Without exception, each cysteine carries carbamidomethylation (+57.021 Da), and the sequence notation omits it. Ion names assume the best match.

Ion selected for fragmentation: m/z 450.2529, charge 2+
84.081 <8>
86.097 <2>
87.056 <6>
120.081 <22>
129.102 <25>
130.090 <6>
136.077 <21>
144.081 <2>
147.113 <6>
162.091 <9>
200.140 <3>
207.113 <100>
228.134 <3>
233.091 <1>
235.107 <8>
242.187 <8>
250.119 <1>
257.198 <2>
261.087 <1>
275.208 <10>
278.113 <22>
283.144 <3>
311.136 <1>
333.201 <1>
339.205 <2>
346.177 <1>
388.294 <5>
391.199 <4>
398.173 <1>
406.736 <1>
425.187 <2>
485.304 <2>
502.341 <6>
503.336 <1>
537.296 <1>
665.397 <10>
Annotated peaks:
84.081 → immonium K-NH3
86.097 → immonium L/I
87.056 → immonium N
120.081 → immonium F
129.102 → y(1)-H2O
136.077 → immonium Y
147.113 → y(1)
200.140 → internal-NL-CO
207.113 → a(2)
228.134 → internal-NL
235.107 → b(2)
242.187 → internal-LK
250.119 → internal-YN-CO
257.198 → y(2)-H2O
275.208 → y(2)
278.113 → internal-YN
283.144 → internal-FY-CO
311.136 → internal-FY
333.201 → y(5)++
388.294 → y(3)
391.199 → internal-YNL
398.173 → b(3)
406.736 → y(6)++
485.304 → y(4)-NH3
502.341 → y(4)
665.397 → y(5)
Proposed sequence: SFYNLKK
Assignment confidence: 99%
PTMs: none | Calculated monoisotopic mass: 898.4913 Da | Mass error: -0.0 ppm | Observed mass: 898.491 Da | Order taken from the database: none

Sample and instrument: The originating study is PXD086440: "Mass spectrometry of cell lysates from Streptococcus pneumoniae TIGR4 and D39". Organisms in this study: Streptococcus pneumoniae TIGR4 and Streptococcus pneumoniae D39. The sample: strain: TIGR4; genotype: wild type; material: cell lysate; extract: size-exclusion fractions 4-5, >10 kDa, SDS-PAGE band. The sample was digested using trypsin. For these measurements the instrument was Q Exactive HF.